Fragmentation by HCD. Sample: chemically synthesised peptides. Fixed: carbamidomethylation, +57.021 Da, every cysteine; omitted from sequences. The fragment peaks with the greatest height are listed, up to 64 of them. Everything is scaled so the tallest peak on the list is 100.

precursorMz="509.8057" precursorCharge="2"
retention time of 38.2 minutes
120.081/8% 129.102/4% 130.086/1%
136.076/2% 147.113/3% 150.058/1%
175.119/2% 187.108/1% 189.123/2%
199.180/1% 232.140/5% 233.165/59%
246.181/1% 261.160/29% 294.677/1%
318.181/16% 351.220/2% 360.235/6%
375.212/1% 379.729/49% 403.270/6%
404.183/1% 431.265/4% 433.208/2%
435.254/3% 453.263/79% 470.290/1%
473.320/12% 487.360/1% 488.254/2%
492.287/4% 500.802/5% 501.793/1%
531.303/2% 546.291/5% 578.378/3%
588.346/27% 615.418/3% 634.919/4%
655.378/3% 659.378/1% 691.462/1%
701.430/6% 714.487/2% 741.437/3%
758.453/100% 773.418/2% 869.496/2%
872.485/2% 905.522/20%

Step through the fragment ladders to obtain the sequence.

The precursor at m/z 509.8057 with charge 2+ has a neutral mass of 1017.597 Da.

y series read C-terminus first; origin at water plus a proton (19.018):
y1 175.119: +156.101 = R
y2 232.140: +57.021 = G
y3 360.235: +128.095 = K
y4 473.320: +113.085 = L/I
y5 588.346: +115.026 = D
y6 701.430: +113.084 = L/I
y7 758.453: +57.023 = G
y8 905.522: +147.069 = F
Gap from the last y ion to MH+: 113.08 = L/I

The b-ion series, read from the N-terminus, with a start of 1.007 (one proton):
b2 261.160: +260.153 = a gap (could be F + L/I, in either order)
b3 318.181: +57.021 = G
b4 431.265: +113.084 = L/I
b5 546.291: +115.026 = D
b6 659.378: +113.087 = L/I
Interval from the last b ion to the full peptide (MH+ less H2O): 341.22 = a stretch that the mass alone does not identify

We match the spectrum to IFGLDIKGR, calculated mass 1017.597 Da. Telling L from I takes more than these masses.

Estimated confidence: high, 99%
Ion assignments:
* 120.081 = immonium F
* 175.119 = y1
* 232.140 = y2
* 233.165 = a2
* 261.160 = b2
* 294.677 = y5++
* 318.181 = b3
* 351.220 = y6++
* 360.235 = y3
* 379.729 = y7++
* 403.270 = a4
* 431.265 = b4
* 433.208 = FGLD internal
* 453.263 = y8++
* 473.320 = y4
* 500.802 = prec-H2O++
* 546.291 = b5
* 588.346 = y5
* 659.378 = b6
* 701.430 = y6
* 758.453 = y7
* 905.522 = y8